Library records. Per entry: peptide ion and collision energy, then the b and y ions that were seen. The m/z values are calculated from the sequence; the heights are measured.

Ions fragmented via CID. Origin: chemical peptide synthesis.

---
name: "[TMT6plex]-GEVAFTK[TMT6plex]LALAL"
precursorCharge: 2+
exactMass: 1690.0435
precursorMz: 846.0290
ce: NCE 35
mz: [416.234,500.344,515.303,586.340,596.361,638.416,652.903,688.421,702.937,733.408,744.963,780.482,834.456,857.602,958.650,1105.718,1176.755,1275.824,1404.866]
rel_int: [80,10,50,60,110,10,320,800,20,90,1000,1000,20,30,30,50,50,30,10]
ion: ["b2","y5","b3","b4","b7²⁺","y10²⁺","b8²⁺","b9²⁺","y11²⁺","b5","b10²⁺","b11²⁺","b6","y6","y7","y8","y9","y10","y11"]

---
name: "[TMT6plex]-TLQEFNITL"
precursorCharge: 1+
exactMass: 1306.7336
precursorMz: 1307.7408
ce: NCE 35
mz: [444.302,572.361,701.403,848.472,962.514,1075.599,1176.646]
rel_int: [50,140,320,310,970,1000,530]
ion: ["b2","b3","b4","b5","b6","b7","b8"]

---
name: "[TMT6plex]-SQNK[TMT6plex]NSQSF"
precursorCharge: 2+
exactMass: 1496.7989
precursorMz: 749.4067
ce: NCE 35
mz: [317.202,445.261,458.784,515.806,559.304,591.309,623.351,666.867,916.562,939.510,1030.605,1053.553,1117.637,1181.611]
rel_int: [70,90,100,240,350,10,1000,550,70,70,30,110,50,80]
ion: ["b1","b2","b4²⁺","b5²⁺","b3","y8²⁺","b7²⁺","b8²⁺","b4","y6","b5","y7","b6","y8"]

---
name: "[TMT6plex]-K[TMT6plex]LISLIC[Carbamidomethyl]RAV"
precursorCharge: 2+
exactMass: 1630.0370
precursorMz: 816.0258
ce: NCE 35
mz: [345.224,466.273,505.255,507.360,522.815,563.902,587.428,618.339,643.917,700.512,721.968,731.423,757.486,900.628,931.539,1013.712,1044.623,1126.796,1286.827]
rel_int: [50,20,70,250,20,340,400,110,240,830,780,220,1000,190,220,210,340,290,110]
ion: ["y3","y8²⁺","y4","b5²⁺","y9²⁺","b6²⁺","b1","y5","b7²⁺","b2","b8²⁺","y6","b9²⁺","b4","y8","b5","y9","b6","b7"]

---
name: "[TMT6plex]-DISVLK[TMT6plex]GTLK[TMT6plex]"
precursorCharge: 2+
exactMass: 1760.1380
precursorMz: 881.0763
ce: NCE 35
mz: [345.197,376.276,458.281,489.360,502.847,545.313,557.865,559.389,586.376,590.407,636.900,644.382,647.429,652.439,693.442,708.981,757.466,1004.687,1114.724,1117.771,1171.745,1216.839,1272.793,1303.871,1385.877,1416.955]
rel_int: [110,130,50,60,40,80,40,50,10,40,100,100,250,80,70,1000,160,160,210,150,50,50,50,150,100,70]
ion: ["b1","y1","b2","y2","y5²⁺","b3","b6²⁺","y6²⁺","b7²⁺","y3","b8²⁺","b4","y4","y8²⁺","b9²⁺","y9²⁺","b5","y5","b6","y6","b7","y7","b8","y8","b9","y9"]

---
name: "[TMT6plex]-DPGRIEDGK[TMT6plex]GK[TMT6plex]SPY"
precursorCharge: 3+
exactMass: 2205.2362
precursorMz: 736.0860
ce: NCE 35
mz: [345.197,449.253,506.767,597.866,655.372,719.901,723.424,776.443,780.445,854.493,931.530,1012.526,1013.088,1194.725]
rel_int: [286,29,371,714,86,57,29,29,29,114,1000,200,86,229]
ion: ["b1","b6²⁺","b7²⁺","y7²⁺","b4","y9²⁺","y4","y10²⁺","y5","y11²⁺","y13²⁺","b7","b13²⁺","y7"]

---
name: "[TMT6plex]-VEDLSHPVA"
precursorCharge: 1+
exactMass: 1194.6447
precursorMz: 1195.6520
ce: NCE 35
mz: [458.281,573.308,623.351,686.392,738.378,773.424,867.421,910.483,1007.536,1106.604]
rel_int: [50,280,20,190,30,380,30,1000,100,410]
ion: ["b2","b3","y6","b4","y7","b5","y8","b6","b7","b8"]

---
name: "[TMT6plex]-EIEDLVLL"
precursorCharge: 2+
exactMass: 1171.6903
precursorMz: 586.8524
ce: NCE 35
mz: [245.186,344.254,457.338,572.365,829.450,928.519,1041.603]
rel_int: [312,62,94,31,125,1000,31]
ion: ["y2","y3","y4","y5","b5","b6","b7"]

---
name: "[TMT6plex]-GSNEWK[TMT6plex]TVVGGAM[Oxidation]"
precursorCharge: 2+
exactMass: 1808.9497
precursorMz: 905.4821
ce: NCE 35
mz: [580.827,617.309,631.351,680.885,730.419,758.930,787.441,822.959,1160.646,1193.655,1360.763,1459.831]
rel_int: [105,158,158,421,1000,316,421,947,53,53,53,53]
ion: ["b6²⁺","b4","b7²⁺","b8²⁺","b9²⁺","b10²⁺","b11²⁺","b12²⁺","b6","y9","b8","b9"]

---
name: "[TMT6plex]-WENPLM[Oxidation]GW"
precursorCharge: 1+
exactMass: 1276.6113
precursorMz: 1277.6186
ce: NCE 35
mz: [409.154,416.250,545.292,619.291,659.335,733.334,756.388,862.376,869.472,1016.507,1073.529]
rel_int: [10,100,460,130,1000,50,160,20,790,690,490]
ion: ["y3","b1","b2","y5","b3","y6","b4","y7","b5","b6","b7"]

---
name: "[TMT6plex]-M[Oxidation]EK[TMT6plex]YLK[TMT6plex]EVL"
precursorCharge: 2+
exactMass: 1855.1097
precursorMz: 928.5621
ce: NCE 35
mz: [506.248,570.330,675.942,717.471,740.463,748.959,813.481,830.555,863.015,863.506,993.618,1026.569,1139.653,1350.876,1479.919]
rel_int: [50,20,220,200,110,290,620,780,1000,590,110,60,80,90,50]
ion: ["b2","b5²⁺","y7²⁺","y4","y8²⁺","b6²⁺","b7²⁺","y5","b8²⁺","b3","y6","b4","b5","y7","y8"]

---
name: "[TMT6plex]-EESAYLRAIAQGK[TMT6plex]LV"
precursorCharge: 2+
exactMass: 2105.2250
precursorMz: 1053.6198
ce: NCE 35
mz: [359.213,488.255,539.790,575.287,588.428,592.887,645.450,646.325,649.430,667.369,730.961,759.909,766.480,773.508,809.388,809.996,844.545,874.517,922.472,938.538,957.629,995.080,1028.667,1078.573,1149.610,1184.768,1262.694,1297.852,1333.731,1460.915,1461.790,1518.811,1531.952,1618.984,1748.027]
rel_int: [60,80,10,70,30,50,190,120,20,60,40,80,120,110,460,340,260,550,180,1000,290,600,190,90,30,90,180,60,120,70,180,50,30,40,20]
ion: ["b1","b2","b7²⁺","b3","y3","y9²⁺","y4","b4","y10²⁺","b10²⁺","y11²⁺","b12²⁺","y12²⁺","y5","b5","y13²⁺","y6","y14²⁺","b6","b13²⁺","y7","b14²⁺","y8","b7","b8","y9","b9","y10","b10","y11","b11","b12","y12","y13","y14"]

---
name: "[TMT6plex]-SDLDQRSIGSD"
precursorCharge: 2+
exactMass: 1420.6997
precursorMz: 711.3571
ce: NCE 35
mz: [317.202,432.229,472.754,516.270,545.313,572.812,601.322,634.315,644.838,660.340,762.374,788.399,877.401,990.485,1105.512]
rel_int: [20,170,70,50,40,40,50,30,80,1000,550,30,20,140,10]
ion: ["b1","b2","b6²⁺","b7²⁺","b3","b8²⁺","b9²⁺","y6","b10²⁺","b4","y7","b5","y8","y9","y10"]

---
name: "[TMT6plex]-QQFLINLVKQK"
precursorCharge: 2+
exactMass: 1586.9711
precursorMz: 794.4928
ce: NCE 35
mz: [403.266,421.777,478.319,486.287,502.335,615.419,633.356,729.462,746.440,842.546,859.524,955.630,973.567,1086.651,1102.698,1185.719,1230.757]
rel_int: [20,10,10,250,20,540,650,440,730,440,300,420,1000,30,530,20,120]
ion: ["y3","y7²⁺","y8²⁺","b2","y4","y5","b3","y6","b4","y7","b5","y8","b6","b7","y9","b8","y10"]